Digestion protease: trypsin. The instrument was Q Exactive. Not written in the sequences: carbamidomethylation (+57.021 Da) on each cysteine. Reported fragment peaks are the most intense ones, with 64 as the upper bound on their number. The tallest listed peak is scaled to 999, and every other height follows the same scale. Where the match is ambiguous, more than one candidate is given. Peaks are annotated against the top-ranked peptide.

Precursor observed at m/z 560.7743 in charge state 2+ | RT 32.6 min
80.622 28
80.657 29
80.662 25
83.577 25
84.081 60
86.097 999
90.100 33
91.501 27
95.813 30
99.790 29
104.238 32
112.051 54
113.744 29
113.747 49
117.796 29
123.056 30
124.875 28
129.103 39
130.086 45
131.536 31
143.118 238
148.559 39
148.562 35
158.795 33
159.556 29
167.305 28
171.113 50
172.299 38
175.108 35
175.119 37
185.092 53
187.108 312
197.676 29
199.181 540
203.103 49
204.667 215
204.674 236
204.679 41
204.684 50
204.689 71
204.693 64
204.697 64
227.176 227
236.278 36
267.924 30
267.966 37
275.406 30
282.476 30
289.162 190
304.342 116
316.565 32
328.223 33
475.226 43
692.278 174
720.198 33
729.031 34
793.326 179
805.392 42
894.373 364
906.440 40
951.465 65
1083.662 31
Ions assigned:
175.119 → y(1)
289.162 → y(3)
475.226 → y(5)
692.278 → y(7)
793.326 → y(8)
894.373 → y(9)
227.176 → b(2)
328.223 → b(3)
199.181 → a(2)
175.108 → int TT-CO
185.092 → int TT-H2O
203.103 → int TT
86.097 → imm(L/I)
Ranked matches:
1) LLTTGCADGGR (99%)
Modified residues: only the fixed ones
Calculated monoisotopic mass: 1119.5343 Da
Bonds covered: 6 of 10